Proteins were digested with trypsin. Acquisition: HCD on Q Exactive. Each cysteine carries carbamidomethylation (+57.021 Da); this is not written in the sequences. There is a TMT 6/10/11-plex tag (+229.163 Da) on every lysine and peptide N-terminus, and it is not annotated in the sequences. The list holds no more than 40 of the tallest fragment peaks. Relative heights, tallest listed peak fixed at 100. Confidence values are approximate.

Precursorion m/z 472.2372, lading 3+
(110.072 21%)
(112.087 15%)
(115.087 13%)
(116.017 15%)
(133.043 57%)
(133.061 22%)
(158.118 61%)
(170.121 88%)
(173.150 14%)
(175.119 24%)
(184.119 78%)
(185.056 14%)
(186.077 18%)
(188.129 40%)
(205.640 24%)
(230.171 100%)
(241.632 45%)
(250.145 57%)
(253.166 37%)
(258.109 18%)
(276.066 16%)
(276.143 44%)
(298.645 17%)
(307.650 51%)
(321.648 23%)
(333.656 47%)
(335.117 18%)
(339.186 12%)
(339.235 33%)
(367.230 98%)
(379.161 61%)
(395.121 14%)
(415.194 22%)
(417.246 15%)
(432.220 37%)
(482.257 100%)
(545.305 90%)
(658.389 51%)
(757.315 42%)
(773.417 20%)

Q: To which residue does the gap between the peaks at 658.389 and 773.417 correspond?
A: The interval measures 115.028 and matches aspartate (D), residue mass 115.027.

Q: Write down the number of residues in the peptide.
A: 9 residues in total.

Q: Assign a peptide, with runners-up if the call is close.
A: HDCDLLREQ (confidence 0.99)

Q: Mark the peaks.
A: 432.220 = y3, 545.305 = y4, 658.389 = y5, 773.417 = y6, 367.230 = b1, 184.119 = b1^2, 482.257 = b2, 241.632 = b2^2, 321.648 = b3^2, 757.315 = b4, 379.161 = b4^2, 258.109 = y2-H2O, 415.194 = y3-NH3, 339.235 = a1, 276.066 = internal-DC, 110.072 = H immonium, 112.087 = R-NH3 immonium, 133.043 = C(cam) immonium, 230.171 = tag ion

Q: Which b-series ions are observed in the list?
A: b1, b2, b3 and b4.

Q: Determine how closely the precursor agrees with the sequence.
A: We calculate m/z 472.2364, so the error is +1.7 ppm.